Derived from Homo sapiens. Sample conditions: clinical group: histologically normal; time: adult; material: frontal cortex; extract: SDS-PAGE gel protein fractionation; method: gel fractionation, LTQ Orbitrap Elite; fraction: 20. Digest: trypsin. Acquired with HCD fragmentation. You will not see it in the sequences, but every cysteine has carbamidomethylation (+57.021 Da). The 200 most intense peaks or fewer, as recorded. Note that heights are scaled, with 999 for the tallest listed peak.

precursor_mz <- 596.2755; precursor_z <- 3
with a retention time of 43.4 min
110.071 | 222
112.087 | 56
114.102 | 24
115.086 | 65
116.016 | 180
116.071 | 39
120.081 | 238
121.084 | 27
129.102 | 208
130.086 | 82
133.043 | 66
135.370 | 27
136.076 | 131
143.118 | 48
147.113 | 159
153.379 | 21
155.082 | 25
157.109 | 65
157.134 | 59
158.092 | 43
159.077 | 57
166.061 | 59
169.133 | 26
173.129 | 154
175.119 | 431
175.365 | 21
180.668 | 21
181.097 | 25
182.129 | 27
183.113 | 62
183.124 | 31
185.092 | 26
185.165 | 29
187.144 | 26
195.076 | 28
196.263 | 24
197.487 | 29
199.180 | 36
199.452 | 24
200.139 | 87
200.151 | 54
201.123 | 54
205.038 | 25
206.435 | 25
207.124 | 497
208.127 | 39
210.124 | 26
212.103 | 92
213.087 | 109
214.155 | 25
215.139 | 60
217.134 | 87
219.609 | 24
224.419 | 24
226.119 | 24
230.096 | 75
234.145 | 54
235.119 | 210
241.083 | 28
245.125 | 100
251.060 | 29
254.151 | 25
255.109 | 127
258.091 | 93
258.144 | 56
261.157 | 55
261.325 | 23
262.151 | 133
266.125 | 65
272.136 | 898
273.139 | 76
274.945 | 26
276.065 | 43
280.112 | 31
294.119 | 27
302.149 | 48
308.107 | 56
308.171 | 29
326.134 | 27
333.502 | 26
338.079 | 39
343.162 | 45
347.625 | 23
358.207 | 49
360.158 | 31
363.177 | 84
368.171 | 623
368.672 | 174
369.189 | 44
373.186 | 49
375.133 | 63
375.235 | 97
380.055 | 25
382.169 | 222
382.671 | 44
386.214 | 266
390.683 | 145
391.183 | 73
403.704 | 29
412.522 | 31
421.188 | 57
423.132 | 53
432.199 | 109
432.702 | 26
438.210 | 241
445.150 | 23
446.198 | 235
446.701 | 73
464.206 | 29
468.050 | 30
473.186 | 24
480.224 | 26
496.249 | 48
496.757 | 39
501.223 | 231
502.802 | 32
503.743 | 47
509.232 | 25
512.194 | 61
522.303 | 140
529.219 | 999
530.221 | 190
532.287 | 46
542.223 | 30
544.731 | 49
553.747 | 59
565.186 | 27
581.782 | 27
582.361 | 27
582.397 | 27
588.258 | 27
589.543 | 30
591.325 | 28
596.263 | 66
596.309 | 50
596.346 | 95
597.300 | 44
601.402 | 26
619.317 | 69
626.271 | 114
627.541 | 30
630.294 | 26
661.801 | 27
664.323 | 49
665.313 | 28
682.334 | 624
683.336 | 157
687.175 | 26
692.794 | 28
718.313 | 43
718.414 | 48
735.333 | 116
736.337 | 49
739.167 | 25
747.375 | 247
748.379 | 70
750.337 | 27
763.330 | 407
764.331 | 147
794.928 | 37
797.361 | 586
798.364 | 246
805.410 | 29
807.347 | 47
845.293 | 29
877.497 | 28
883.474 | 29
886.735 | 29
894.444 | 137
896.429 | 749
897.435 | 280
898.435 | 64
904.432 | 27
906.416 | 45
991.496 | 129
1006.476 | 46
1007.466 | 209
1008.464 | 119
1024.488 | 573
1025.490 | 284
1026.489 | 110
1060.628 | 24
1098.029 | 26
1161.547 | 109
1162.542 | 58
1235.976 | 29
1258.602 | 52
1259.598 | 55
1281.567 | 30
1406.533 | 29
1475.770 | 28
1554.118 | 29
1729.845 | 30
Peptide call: RDPCPHQVDCFLSR
Estimated probability: 0.99
Alternatives: none in contention
Formula: C74H115N25O23S2
Matched intensity: 65%
Bonds covered: 12 of 13
Source protein: Gap junction alpha-1 protein (GJA1, P17302)
Location: 189-202
Organism: Homo sapiens
Observed mass: 1785.805 Da
Annotated peaks: 110.071 [imm(H)]; 112.087 [imm(R-NH3)]; 120.081 [imm(F)]; 121.084 [imm(F) M+1]; 133.043 [imm(C(cam))]; 157.109 [y1-H2O]; 158.092 [y1-NH3]; 173.129 [internal-LS-CO]; 175.119 [y1]; 183.113 [internal-LS-H2O]; 185.092 [internal-DP-CO]; 201.123 [internal-LS]; 207.124 [internal-PH-CO]; 208.127 [internal-PH-CO M+1]; 213.087 [internal-DP]; 230.096 [internal-PC-CO]; 235.119 [internal-PH]; 245.125 [y2-NH3]; 255.109 [b2-NH3]; 258.091 [internal-PC]; 261.157 [internal-FL]; 262.151 [y2]; 266.125 [internal-HQ]; 272.136 [b2]; 273.139 [b2 M+1]; 276.065 [internal-DC]; 280.112 [internal-CF-CO]; 308.107 [internal-CF]; 343.162 [internal-QVD]; 358.207 [y3-NH3]; 363.177 [internal-PHQ]; 369.189 [b3]; 375.133 [internal-VDC]; 375.235 [y3]; 382.169 [b6++]; 382.671 [b6++ M+1]; 421.188 [internal-CFL]; 423.132 [internal-DCF]; 446.198 [b7++]; 446.701 [b7++ M+1]; 480.224 [internal-HQVD]; 501.223 [a4]; 503.743 [y8-H2O++]; 512.194 [b4-NH3]; 522.303 [y4]; 529.219 [b4]; 530.221 [b4 M+1]; 544.731 [b9-NH3++]; 626.271 [b5]; 664.323 [y5-H2O]; 665.313 [y5-NH3]; 682.334 [y5]; 683.336 [y5 M+1]; 735.333 [a6]; 736.337 [a6 M+1]; 763.330 [b6]; 764.331 [b6 M+1]; 797.361 [y6]; 798.364 [y6 M+1]; 807.347 [y13-NH3++]; 896.429 [y7]; 897.435 [y7 M+1]; 898.435 [y7 M+2]; 1006.476 [y8-H2O]; 1007.466 [y8-NH3]; 1008.464 [y8-NH3 M+1]; 1024.488 [y8]; 1025.490 [y8 M+1]; 1026.489 [y8 M+2]; 1161.547 [y9]; 1162.542 [y9 M+1]; 1258.602 [y10]; 1259.598 [y10 M+1]